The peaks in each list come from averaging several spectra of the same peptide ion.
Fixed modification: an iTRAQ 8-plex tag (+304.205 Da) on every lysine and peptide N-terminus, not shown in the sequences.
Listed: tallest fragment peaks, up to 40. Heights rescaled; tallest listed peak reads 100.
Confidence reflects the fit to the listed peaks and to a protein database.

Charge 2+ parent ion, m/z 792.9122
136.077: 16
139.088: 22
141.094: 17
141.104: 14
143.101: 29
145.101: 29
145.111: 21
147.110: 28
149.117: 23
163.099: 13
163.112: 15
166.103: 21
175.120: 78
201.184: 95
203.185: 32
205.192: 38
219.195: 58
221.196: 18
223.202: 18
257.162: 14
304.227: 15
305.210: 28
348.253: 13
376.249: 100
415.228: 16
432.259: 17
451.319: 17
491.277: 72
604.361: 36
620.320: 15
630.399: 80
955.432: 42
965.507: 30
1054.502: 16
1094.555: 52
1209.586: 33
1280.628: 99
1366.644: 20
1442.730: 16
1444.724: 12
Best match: ADEGYDVVGTVR
Reliability: very high, 99%
PTMs: only the fixed ones; Chemical formula: C61[13C]7H109N18[15N]O24; Share of listed intensity explained: 47%; From protein: Undecaprenyl-phosphate 4-deoxy-4-formamido-L-arabinose transferase (arnC, P77757)
Peaks accounted for: 136.08 is imm(Y); 175.12 is y1; 257.16 is y2-17; 305.21 is whole tag; 348.25 is a1; 376.25 is b1; 415.23 is y4-17; 432.26 is y4; 491.28 is b2; 620.32 is b3; 630.40 is y6; 955.43 is b6; 965.51 is y9; 1054.50 is b7; 1094.56 is y10; 1209.59 is y11

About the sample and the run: Material from Escherichia coli was analysed. Peptide fragmentation: HCD.